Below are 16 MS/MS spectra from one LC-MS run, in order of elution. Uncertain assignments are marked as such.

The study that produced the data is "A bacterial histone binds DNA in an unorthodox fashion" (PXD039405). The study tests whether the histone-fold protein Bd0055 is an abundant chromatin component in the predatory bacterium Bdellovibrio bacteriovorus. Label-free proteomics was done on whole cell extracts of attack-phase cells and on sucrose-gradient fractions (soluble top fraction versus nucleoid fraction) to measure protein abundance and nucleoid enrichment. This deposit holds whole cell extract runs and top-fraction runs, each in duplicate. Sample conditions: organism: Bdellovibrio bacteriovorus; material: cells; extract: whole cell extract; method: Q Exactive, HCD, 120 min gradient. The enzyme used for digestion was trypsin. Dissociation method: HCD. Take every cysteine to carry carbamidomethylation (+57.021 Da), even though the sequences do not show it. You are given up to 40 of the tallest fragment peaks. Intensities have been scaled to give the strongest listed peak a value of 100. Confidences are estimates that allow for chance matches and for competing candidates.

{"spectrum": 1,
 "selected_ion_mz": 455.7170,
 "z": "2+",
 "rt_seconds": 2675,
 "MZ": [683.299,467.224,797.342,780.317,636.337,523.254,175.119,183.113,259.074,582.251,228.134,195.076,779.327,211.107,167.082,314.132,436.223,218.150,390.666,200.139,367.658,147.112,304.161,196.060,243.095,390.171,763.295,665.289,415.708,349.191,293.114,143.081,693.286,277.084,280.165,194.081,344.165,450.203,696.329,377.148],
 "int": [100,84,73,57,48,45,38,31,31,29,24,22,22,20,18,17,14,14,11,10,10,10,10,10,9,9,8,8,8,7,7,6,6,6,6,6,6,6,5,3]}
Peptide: LNTDYER
Confidence: 0.99
Precursor error: +0.3 ppm
Protein's organism: Bdellovibrio bacteriovorus
Peak labels:
- y1, 175.12
- a2, 200.14
- b2-NH3, 211.11
- b2, 228.13
- internal YE, 293.11
- y2, 304.16
- y6-H2O++, 390.17
- y6-NH3++, 390.67
- y3-NH3, 450.20
- y3, 467.22
- y4, 582.25
- y5-H2O, 665.29
- y5, 683.30
- y6-H2O, 779.33
- y6-NH3, 780.32
- y6, 797.34
Probable co-eluting peptide: EM[+15.9949]ISSMAK (2+), giving y1 147.11, y2 218.15, b2 277.08, y3 349.19, y4 436.22, y5 523.25, y6 636.34

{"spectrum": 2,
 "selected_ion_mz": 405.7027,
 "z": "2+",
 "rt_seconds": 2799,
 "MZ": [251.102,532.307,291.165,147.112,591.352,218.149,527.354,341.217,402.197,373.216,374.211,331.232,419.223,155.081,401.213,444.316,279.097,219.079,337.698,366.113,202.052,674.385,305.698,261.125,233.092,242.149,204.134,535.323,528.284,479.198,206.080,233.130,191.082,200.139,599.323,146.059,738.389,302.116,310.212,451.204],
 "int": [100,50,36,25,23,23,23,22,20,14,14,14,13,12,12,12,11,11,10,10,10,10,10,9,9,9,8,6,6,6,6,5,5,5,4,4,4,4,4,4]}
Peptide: DYLQSGK
Confidence: 0.99
Precursor error: -1.3 ppm
Protein's organism: Bdellovibrio bacteriovorus
Peak labels:
- y1, 147.11
- y2, 204.13
- internal LQ, 242.15
- a2, 251.10
- b2, 279.10
- y3, 291.17
- y4-H2O, 401.21
- y4-NH3, 402.20
- y4, 419.22
- y5, 532.31
Probable co-eluting peptide: AM[+15.9949]M[+15.9949]LLAK (2+), giving y2 218.15, b2 219.08, y3 331.23, b3 366.11, y4 444.32, b4 479.20, y5 591.35, y6 738.39

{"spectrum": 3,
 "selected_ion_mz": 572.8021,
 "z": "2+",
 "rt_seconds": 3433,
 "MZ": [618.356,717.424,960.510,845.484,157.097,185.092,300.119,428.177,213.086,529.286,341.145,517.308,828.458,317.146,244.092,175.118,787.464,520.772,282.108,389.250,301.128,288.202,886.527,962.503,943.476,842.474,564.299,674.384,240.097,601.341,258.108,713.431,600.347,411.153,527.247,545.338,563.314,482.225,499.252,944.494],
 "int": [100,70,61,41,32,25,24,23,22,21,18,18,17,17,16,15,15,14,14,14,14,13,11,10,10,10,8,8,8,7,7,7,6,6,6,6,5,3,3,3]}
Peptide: SPDQVTQTLR
Confidence: 0.99
Precursor error: +1.1 ppm
Peak labels:
- a2, 157.10
- y1, 175.12
- b2, 185.09
- internal PD, 213.09
- internal DQ, 244.09
- b3-H2O, 282.11
- y2, 288.20
- b3, 300.12
- internal PDQ, 341.15
- y3, 389.25
- b4-NH3, 411.15
- b4, 428.18
- a5, 499.25
- y4, 517.31
- y9-NH3++, 520.77
- b5, 527.25
- y9++, 529.29
- y5-H2O, 600.35
- y5, 618.36
- y6, 717.42
- y7-NH3, 828.46
- y7, 845.48
- y8-NH3, 943.48
- y8, 960.51

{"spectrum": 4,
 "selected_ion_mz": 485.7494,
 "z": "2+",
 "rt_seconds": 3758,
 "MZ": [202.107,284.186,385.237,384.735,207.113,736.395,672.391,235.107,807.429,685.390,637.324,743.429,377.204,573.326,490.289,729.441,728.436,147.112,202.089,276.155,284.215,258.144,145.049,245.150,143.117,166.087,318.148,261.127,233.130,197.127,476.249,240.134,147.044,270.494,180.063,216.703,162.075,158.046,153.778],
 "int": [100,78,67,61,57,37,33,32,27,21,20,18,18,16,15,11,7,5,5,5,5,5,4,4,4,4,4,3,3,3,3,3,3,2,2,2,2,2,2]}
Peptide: YAVM[+15.9949]LTEK
Confidence: 0.99
Precursor error: +0.1 ppm
Protein's organism: Bdellovibrio bacteriovorus
Peak labels:
- y1, 147.11
- a2, 207.11
- b2, 235.11
- y2-H2O, 258.14
- y2, 276.16
- internal AVM[+15.9949], 318.15
- y3, 377.20
- y4, 490.29
- y5-CH4SO, 573.33
- y5, 637.32
- y6-CH4SO, 672.39
- y6, 736.40
- y7-CH4SO, 743.43
- y7, 807.43

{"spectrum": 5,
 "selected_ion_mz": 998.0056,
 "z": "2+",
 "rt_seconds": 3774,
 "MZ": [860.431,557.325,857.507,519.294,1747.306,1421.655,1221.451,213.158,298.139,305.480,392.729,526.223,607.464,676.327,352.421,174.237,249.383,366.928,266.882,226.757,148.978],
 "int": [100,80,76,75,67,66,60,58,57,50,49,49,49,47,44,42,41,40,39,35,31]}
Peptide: VLIEQHNTAESESPEAIK
Confidence: 0.60
Peak labels:
- b2, 213.16
- internal PEA, 298.14
- y5, 557.33
- b12++, 676.33
- y8, 860.43
- b13-NH3, 1421.66

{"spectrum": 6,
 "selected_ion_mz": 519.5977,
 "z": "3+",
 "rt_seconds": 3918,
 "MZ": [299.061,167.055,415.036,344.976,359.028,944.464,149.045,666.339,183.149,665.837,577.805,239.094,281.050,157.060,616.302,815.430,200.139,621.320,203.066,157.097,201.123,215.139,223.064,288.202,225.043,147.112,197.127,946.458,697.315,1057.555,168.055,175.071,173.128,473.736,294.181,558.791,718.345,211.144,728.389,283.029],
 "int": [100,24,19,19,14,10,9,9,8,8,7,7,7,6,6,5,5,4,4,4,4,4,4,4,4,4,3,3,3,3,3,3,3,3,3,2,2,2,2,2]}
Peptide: SDISPIESTHEITK
Confidence: 0.90
Precursor error: -1.1 ppm
Protein's organism: Bdellovibrio bacteriovorus
Peak labels:
- y1, 147.11
- a2, 175.07
- b2, 203.07
- y10++, 577.81
- y11++, 621.32
- y6, 728.39
- y7, 815.43
- y8, 944.46
- y9, 1057.56

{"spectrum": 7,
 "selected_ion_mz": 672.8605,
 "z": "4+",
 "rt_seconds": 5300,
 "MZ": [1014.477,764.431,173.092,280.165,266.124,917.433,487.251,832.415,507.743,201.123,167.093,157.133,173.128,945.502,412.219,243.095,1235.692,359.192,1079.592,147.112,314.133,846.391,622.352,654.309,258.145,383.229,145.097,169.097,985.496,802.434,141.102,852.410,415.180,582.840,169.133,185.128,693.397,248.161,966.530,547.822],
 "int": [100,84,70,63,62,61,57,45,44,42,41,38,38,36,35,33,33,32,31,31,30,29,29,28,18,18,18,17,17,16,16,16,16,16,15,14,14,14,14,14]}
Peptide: TAVTVPKPEAVAAPVTAAPAEETPDQK
Confidence: 0.90
Precursor error: +4.1 ppm
Protein's organism: Bdellovibrio bacteriovorus
Peak labels:
- a2, 145.10
- y1, 147.11
- b2, 173.09
- y2-NH3, 258.15
- y7-NH3++, 415.18
- y4, 487.25
- y9++, 507.74
- b12++, 582.84
- y7, 846.39
- y8, 917.43
- y9, 1014.48
- b13, 1235.69

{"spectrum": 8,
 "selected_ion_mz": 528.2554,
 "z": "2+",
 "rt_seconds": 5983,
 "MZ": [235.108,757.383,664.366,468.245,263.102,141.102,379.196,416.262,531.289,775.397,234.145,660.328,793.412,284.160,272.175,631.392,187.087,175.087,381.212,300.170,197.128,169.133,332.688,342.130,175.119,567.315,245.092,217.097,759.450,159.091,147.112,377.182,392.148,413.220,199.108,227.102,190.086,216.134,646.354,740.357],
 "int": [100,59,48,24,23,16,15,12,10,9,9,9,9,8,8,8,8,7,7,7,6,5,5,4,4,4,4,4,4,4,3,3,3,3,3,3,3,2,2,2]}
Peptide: DFEPVSFSK
Confidence: 0.99
Precursor error: -0.8 ppm
Protein's organism: Bdellovibrio bacteriovorus
Peak labels:
- y1, 147.11
- internal PV-CO, 169.13
- internal PV, 197.13
- internal EP-CO, 199.11
- y2-H2O, 216.13
- internal EP, 227.10
- y2, 234.15
- a2, 235.11
- b2-H2O, 245.09
- b2, 263.10
- y5++, 284.16
- y6++, 332.69
- y3, 381.21
- b3, 392.15
- y4, 468.25
- y5, 567.32
- y6-H2O, 646.35
- y6, 664.37
- y7-H2O, 775.40
- y7, 793.41
Probable co-eluting peptide: LWPEDIGAR (2+), giving y1 175.12, b2 300.17, y4 416.26, y5 531.29, y6 660.33, y7 757.38

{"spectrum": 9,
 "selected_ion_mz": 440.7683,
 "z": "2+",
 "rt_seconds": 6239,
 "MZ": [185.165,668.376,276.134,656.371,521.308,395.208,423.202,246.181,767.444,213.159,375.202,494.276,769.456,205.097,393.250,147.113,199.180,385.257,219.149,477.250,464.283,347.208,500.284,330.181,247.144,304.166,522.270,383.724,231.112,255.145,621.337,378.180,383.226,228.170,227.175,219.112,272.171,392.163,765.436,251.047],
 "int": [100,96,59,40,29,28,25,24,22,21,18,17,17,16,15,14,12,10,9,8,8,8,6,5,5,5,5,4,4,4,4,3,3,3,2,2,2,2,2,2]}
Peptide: IVFGAFVK
Confidence: 0.99
Precursor error: +0.3 ppm
Protein's organism: Bdellovibrio bacteriovorus
Peak labels:
- y1, 147.11
- a2, 185.17
- internal FG, 205.10
- b2, 213.16
- internal AF, 219.11
- internal VF-CO, 219.15
- y2-H2O, 228.17
- y2, 246.18
- internal VF, 247.14
- internal FGA, 276.13
- internal VFG, 304.17
- internal VFGA, 375.20
- y3, 393.25
- internal FGAF, 423.20
- y4, 464.28
- y5, 521.31
- y6, 668.38
- y7, 767.44

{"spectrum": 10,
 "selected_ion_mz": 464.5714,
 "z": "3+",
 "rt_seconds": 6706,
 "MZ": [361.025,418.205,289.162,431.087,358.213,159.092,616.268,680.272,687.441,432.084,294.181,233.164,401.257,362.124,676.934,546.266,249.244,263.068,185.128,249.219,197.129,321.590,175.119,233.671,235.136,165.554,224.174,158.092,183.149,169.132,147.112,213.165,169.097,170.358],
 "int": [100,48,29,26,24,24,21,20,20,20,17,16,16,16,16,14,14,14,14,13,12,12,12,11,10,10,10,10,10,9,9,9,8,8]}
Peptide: APLFIGIDM[+15.9949]EGGR
Confidence: 0.90
Precursor error: +0.6 ppm
Peak labels:
- y1-NH3, 158.09
- b2, 169.10
- y1, 175.12
- y3, 289.16
- internal PLF, 358.21
- y4, 418.21
- y6-CH4SO, 616.27
- y6, 680.27

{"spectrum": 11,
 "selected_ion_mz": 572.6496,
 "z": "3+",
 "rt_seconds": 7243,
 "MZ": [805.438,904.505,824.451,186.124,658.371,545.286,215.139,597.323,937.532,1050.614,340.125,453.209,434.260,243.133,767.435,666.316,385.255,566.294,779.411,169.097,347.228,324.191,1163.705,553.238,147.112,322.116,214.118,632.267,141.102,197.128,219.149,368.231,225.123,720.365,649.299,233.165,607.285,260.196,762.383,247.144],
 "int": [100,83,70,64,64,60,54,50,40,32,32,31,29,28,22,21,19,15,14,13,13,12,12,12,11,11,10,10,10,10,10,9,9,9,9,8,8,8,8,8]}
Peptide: NVDSHLLLGGLYSSLK
Confidence: 0.99
Precursor error: +0.9 ppm
Protein's organism: Bdellovibrio bacteriovorus
Peak labels:
- y1, 147.11
- a2, 186.12
- b2, 214.12
- y2, 260.20
- internal DSH-H2O, 322.12
- internal DSH, 340.13
- y3, 347.23
- y4, 434.26
- internal DSHL, 453.21
- b5, 553.24
- y5, 597.32
- b6-NH3, 649.30
- b6, 666.32
- b14-NH3++, 720.37
- b7-NH3, 762.38
- y7, 767.44
- b7, 779.41
- y8, 824.45
- y9, 937.53
- y10, 1050.61
- y11, 1163.71

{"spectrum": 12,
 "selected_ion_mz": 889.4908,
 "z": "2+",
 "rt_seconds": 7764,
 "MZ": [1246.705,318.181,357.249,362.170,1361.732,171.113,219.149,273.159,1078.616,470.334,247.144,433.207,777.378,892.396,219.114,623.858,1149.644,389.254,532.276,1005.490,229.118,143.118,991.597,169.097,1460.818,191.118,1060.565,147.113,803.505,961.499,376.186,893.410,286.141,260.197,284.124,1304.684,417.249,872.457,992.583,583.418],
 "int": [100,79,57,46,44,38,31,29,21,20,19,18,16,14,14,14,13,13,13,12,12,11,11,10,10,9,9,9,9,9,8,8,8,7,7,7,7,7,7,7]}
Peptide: VAFVDPASTSGYLLPLK
Confidence: 0.99
Precursor error: +0.5 ppm
Peak labels:
- a2, 143.12
- y1, 147.11
- internal PA, 169.10
- b2, 171.11
- internal AF-CO, 191.12
- internal AF, 219.11
- internal FV-CO, 219.15
- internal FV, 247.14
- y2, 260.20
- internal DPA, 284.12
- b3, 318.18
- y3, 357.25
- internal FVD, 362.17
- a4, 389.25
- b4, 417.25
- internal AFVD, 433.21
- y4, 470.33
- b5, 532.28
- y5, 583.42
- y12++, 623.86
- y7, 803.51
- y10, 1078.62
- y11, 1149.64
- y12, 1246.71
- y13, 1361.73

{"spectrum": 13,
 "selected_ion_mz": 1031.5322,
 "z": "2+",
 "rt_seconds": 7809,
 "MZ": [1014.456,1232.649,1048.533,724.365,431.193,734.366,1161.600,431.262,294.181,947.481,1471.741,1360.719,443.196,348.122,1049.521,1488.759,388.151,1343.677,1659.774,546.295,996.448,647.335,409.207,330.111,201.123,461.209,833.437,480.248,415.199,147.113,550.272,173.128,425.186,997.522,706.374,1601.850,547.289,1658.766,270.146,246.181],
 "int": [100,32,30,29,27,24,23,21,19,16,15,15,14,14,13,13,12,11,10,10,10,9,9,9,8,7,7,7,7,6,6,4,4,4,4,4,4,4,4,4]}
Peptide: EMSLLQQALTNVSTDGQVK
Confidence: 0.99
Precursor error: +4.2 ppm
Protein's organism: Bdellovibrio bacteriovorus
Peak labels:
- y1, 147.11
- internal SL-CO, 173.13
- internal SL, 201.12
- y2, 246.18
- b3-H2O, 330.11
- b3, 348.12
- y4, 431.26
- b4-H2O, 443.20
- b4, 461.21
- y5, 546.30
- y6, 647.34
- y7, 734.37
- y8, 833.44
- y9, 947.48
- y10, 1048.53
- y11, 1161.60
- y12, 1232.65
- y13-NH3, 1343.68
- y13, 1360.72
- y14-NH3, 1471.74
- y14, 1488.76
- y15, 1601.85

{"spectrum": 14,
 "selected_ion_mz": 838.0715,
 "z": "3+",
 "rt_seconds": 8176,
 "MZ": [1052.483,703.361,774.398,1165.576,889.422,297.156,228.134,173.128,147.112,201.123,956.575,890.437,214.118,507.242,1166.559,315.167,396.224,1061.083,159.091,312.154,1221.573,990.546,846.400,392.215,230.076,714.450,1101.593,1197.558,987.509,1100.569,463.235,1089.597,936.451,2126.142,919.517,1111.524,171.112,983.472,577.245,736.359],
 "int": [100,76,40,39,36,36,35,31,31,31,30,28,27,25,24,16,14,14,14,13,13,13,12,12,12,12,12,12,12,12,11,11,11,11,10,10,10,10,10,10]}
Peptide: VNTVVEEMLM[+15.9949]NAIYDAPVDSTGK
Confidence: 0.50
Other candidates: VNTVVEEM[+15.9949]LMNAIYDAPVDSTGK (confidence 0.40)
These differ only in where the modification sits.
Protein's organism: Bdellovibrio bacteriovorus
Peak labels (top candidate):
- y1, 147.11
- internal TV-CO, 173.13
- internal TV, 201.12
- b2, 214.12
- b3-H2O, 297.16
- internal PVD, 312.15
- b3, 315.17
- y4, 392.22
- b4-H2O, 396.22
- y5, 507.24
- y7, 703.36
- y8, 774.40
- y9, 889.42
- y10, 1052.48
- y11, 1165.58

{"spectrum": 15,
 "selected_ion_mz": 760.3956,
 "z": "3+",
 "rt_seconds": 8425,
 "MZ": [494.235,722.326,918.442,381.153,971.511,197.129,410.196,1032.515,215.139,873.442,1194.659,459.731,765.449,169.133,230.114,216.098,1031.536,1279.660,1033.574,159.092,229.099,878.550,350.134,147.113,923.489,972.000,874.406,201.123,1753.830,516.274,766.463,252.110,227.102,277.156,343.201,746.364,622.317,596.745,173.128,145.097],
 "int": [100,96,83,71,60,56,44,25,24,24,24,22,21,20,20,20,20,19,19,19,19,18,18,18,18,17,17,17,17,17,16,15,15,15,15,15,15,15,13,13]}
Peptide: GGHEIPMPVITQIGEYLNTIP
Confidence: 0.90
Precursor error: -0.8 ppm
Protein's organism: Bdellovibrio bacteriovorus
Peak labels:
- internal PV-CO, 169.13
- internal PV, 197.13
- internal IT, 215.14
- internal NT, 216.10
- internal PM, 229.10
- internal TQ, 230.11
- b3, 252.11
- internal YL, 277.16
- internal ITQ, 343.20
- internal GEY, 350.13
- b4, 381.15
- b8++, 410.20
- b9++, 459.73
- b5, 494.24
- b10++, 516.27
- b12-NH3++, 622.32
- b7, 722.33
- b9, 918.44
- b10, 1031.54

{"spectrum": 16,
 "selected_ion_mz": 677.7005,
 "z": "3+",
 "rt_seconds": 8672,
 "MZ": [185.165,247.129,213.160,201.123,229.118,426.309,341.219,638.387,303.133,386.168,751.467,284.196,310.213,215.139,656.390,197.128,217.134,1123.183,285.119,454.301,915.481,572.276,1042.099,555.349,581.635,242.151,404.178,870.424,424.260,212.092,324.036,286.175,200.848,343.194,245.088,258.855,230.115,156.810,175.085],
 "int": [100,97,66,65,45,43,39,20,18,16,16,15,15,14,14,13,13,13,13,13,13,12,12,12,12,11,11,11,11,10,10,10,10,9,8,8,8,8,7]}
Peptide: VLAGITTIEELTSNTQLDI
Confidence: 0.90
Precursor error: +0.7 ppm
Protein's organism: Bdellovibrio bacteriovorus
Peak labels:
- a2, 185.17
- internal IT-H2O, 197.13
- b2, 213.16
- internal IT, 215.14
- y2-H2O, 229.12
- internal TQ, 230.12
- internal QL, 242.15
- y2, 247.13
- b3, 284.20
- b4, 341.22
- internal TSNT, 404.18
- a5, 426.31
- b5, 454.30
- b6, 555.35
- b7-H2O, 638.39
- b8-H2O, 751.47